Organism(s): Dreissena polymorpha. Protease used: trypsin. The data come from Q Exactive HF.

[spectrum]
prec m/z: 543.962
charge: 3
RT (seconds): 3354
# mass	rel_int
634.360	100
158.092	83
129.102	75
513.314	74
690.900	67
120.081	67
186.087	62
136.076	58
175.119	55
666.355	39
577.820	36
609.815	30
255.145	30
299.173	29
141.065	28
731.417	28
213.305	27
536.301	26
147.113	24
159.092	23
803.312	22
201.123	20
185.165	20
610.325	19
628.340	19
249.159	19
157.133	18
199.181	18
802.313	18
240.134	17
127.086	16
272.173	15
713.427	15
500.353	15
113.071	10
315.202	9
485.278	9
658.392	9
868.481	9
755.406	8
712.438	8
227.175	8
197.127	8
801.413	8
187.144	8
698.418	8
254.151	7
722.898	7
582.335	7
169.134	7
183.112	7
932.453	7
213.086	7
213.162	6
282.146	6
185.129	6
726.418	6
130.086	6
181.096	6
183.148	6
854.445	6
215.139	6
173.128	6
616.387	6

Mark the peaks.
634.360 is y12-CH4SO++, 158.092 is a2, 513.314 is y5, 690.900 is y13-CH4SO++, 186.087 is b2, 175.119 is y1, 666.355 is y12++, 577.820 is y11-CH4SO++, 609.815 is y11++, 255.145 is y2-NH3, 299.173 is b3, 536.301 is y10++, 628.340 is y6, 272.173 is y2, 722.898 is y13++, 282.146 is b3-NH3, 854.445 is y8-NH3

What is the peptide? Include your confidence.
NAILM[+15.9949]SLSRN[+0.9840]GLAPR
How sure: 0.99
Lower-ranked matches: none in contention

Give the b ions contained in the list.
b2 and b3.

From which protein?
Uncharacterized protein (DPMN_171593, A0A9D4E1G3), residues 87 to 101.

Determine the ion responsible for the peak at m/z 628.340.
m/z 628.340, ion y6, the last 6 residues (NGLAPR), charge 1+.

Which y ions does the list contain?
y1, y2, y5, y6, y10, y11, y12 and y13.